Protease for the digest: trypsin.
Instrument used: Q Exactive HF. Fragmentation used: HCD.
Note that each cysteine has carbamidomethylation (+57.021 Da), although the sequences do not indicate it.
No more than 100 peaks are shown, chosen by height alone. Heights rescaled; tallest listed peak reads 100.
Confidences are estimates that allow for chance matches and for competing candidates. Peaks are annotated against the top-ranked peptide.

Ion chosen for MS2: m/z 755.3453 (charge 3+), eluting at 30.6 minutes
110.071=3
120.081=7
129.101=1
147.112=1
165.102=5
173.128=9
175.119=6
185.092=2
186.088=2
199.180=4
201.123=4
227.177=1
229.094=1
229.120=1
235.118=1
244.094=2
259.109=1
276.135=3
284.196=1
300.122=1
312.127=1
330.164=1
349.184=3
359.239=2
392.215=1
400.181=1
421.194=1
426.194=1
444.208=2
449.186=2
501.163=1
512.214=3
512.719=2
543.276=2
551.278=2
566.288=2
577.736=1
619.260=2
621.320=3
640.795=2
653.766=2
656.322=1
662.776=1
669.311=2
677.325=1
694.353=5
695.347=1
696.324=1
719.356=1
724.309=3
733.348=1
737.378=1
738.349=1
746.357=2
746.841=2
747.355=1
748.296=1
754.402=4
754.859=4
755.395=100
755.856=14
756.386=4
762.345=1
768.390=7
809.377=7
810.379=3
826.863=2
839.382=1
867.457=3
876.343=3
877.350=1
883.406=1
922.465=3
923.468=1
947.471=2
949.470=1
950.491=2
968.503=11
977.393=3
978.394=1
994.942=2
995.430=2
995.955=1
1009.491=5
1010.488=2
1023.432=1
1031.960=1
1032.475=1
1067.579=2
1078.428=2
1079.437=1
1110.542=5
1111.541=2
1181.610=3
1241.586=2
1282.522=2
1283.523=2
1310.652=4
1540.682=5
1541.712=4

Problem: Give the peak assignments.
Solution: y1 +R 175.119 | y4 +YVE 566.288 | y5 +Q 694.353 | y6 +D 809.377 | y7 +L 922.465 | y8 +S 1009.491 | y9 +T 1110.542 | y10 +M 1241.586 | y13 +PSD 1540.682 | y14^2 +H 839.382 | y17^2 +SSH 994.942 | b2 +FQ 276.135 | b6 724.309 | b9 +PSD 1023.432 | b9^2 512.214 | b10^2 +M 577.736 | y5-NH3 677.325 | y13-NH3^2 762.345 | b2-NH3 259.109 | b11-H2O^2 619.260 | b12-H2O^2 662.776 | a6 696.324 | a9 995.430 | PSD internal 300.122 | SLDQ internal 444.208 | SSHH internal 449.186 | imm(H) 110.071 | imm(F) 120.081 | b9^2 isotope 512.719 | y6 isotope 810.379 | y7 isotope 923.468 | y8 isotope 1010.488 | y9 isotope 1111.541

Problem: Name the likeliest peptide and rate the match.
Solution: FQSSHHPSDMTSLDQYVER
How sure: fairly high, 90%

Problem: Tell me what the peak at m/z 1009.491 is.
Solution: m/z 1009.491 is y8: the last 8 residues (SLDQYVER), charge 1+.

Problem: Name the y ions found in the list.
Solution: y1, y4, y5, y6, y7, y8, y9, y10, y13, y14 and y17.